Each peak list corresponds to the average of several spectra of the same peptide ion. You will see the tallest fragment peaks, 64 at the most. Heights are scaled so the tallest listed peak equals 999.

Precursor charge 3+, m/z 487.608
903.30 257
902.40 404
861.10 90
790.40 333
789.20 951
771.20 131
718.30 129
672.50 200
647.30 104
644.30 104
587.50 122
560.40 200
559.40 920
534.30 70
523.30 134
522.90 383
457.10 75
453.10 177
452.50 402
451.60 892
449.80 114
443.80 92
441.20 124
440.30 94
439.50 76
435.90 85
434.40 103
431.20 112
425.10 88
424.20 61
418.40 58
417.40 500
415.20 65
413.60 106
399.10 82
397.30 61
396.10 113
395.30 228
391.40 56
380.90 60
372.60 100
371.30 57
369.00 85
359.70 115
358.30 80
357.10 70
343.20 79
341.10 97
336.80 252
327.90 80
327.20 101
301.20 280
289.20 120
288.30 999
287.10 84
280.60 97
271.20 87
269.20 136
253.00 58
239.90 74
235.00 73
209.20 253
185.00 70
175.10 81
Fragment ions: 175.10 = y1 | 288.30 = y2 | 417.40 = y3 | 209.20 = y3 2+ | 559.40 = y5 | 672.50 = y6 | 336.80 = y6 2+ | 372.60 = y7 2+ | 235.00 = b2 | 534.30 = b5 | 647.30 = b6 | 718.30 = b7 | 359.70 = b7 2+ | 395.30 = b8 2+ | 902.40 = b9 | 451.60 = b9 2+ | 522.90 = b11 2+ | 587.50 = b12 2+ | 644.30 = b13 2+ | 391.40 = a4 | 418.40 = y3 isotope | 560.40 = y5 isotope | 903.30 = b9 isotope
Plausible peptides:
#1 FSALDIAAIAAELR, 99%
Calculated monoisotopic mass: 1459.8035 Da; Matched intensity: 55%; Protein's organism: Schizosaccharomyces pombe; Residues whose order the peaks leave open: F1-S2, A3-D5

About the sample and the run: The sample under study is from Schizosaccharomyces pombe. MS2 fragmentation method: CID. Low-resolution MS/MS; allow 0.5 m/z on fragment masses.